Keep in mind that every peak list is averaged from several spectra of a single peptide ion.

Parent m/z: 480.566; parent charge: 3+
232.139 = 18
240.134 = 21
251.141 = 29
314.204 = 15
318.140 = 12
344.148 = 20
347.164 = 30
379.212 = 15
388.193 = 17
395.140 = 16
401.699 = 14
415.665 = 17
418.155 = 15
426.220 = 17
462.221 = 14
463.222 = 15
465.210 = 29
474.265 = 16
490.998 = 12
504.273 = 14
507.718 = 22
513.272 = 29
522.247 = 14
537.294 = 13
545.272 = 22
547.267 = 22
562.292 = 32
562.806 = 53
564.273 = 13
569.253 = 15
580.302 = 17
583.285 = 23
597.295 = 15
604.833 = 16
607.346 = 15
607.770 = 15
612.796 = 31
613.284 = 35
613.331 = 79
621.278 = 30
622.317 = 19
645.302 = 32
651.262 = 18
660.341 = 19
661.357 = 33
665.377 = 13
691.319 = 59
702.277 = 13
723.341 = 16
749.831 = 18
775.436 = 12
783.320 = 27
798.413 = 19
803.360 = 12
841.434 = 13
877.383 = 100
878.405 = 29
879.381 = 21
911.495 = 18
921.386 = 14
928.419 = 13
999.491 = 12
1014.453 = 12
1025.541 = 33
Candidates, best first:
  NTPLHWAC(+57.02)LN(+0.98)GR 0.99
Intensity explained: 27%; Bond coverage: 7 of 11
Peak labels: y7 = 877.383, y6 = 691.319, y10^2+ = 612.796, y3 = 347.164, b5-H2O = 545.272, y8^2+ = 507.718, b9^2+ = 547.267, y2 = 232.139, b4 = 426.220, internal WAC(+57.02) = 418.155, b7-H2O^2+ = 401.699, y9^2+ = 564.273, b7-NH3 = 803.360, y8 = 1014.453

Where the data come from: The biological material was derived from Zea mays. The method of fragmentation was CID.